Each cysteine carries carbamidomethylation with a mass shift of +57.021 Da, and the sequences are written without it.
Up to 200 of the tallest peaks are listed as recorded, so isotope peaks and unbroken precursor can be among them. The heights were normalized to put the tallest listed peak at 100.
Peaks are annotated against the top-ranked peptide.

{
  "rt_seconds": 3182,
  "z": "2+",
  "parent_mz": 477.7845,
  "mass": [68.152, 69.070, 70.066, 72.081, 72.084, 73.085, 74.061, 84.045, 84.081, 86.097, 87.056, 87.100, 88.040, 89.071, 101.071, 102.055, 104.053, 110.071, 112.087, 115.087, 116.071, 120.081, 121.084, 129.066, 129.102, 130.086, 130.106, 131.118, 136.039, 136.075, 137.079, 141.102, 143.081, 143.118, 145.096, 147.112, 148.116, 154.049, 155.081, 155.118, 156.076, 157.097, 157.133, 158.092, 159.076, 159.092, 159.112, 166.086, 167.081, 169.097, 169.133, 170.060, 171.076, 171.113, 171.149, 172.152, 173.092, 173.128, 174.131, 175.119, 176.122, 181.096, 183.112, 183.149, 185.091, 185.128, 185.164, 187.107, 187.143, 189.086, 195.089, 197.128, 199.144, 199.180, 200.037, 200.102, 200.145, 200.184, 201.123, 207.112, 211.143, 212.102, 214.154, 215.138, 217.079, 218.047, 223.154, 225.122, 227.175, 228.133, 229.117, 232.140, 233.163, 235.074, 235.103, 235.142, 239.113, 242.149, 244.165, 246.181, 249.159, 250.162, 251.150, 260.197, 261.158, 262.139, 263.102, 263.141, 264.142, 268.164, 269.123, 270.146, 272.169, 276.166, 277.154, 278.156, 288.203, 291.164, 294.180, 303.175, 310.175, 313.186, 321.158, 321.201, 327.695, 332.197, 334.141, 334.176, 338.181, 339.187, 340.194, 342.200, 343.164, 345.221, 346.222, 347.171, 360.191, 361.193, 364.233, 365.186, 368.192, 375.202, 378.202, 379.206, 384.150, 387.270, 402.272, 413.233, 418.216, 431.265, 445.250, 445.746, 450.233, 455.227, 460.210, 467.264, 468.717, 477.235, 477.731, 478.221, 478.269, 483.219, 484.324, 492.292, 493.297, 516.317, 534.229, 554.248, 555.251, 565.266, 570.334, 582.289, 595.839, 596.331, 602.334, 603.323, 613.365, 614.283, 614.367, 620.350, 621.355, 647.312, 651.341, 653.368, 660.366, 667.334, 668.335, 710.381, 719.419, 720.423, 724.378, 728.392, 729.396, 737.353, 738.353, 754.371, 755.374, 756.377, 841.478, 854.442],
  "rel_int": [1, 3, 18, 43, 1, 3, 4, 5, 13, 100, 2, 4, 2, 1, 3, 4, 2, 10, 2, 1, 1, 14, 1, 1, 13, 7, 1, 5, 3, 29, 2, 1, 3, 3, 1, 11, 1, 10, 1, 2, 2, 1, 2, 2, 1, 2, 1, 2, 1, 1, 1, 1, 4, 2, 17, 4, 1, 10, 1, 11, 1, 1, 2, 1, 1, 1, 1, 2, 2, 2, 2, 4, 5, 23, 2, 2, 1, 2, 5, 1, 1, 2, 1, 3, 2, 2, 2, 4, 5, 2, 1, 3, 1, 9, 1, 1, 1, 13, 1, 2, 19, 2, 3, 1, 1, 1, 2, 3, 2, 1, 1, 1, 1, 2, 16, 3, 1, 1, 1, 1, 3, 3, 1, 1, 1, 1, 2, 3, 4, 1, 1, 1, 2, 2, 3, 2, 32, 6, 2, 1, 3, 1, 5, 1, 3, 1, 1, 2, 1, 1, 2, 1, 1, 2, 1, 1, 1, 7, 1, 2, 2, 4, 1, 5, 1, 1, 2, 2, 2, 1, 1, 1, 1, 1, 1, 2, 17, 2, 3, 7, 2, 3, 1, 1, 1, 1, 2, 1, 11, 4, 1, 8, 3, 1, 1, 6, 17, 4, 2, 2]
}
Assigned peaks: y1 147.112, y2 246.181, y4 402.272, y5 516.317, y6 613.365, y7 728.392, y8 841.478, b2 227.175, b3 342.200, y1-H2O 129.102, y1-NH3 130.086, y7-H2O 710.381, a2 199.180, internal-PNG 269.123, internal-PNGV 368.192, internal-DPNG 384.150, internal-PNGVV 467.264, imm(P) 70.066, imm(V) 72.081, imm(K-NH3) 84.081, imm(L/I) 86.097, imm(N) 87.056, imm(D) 88.040, imm(V) isotope 73.085, imm(L/I) isotope 87.100, y1-H2O isotope 130.106, y1 isotope 148.116, y6 isotope 614.367, y7 isotope 729.396
Proposed peptides:
- IIDPNGVVK (moderate)
Precursor neutral mass: 953.554 Da

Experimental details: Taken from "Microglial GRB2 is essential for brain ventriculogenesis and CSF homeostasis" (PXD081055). The sample derives from Mus musculus. Experimental condition: material: whole brain; genotype: wild type (Grb2 fl/fl control). Cleaved with trypsin. Measured on Q Exactive Plus (HCD).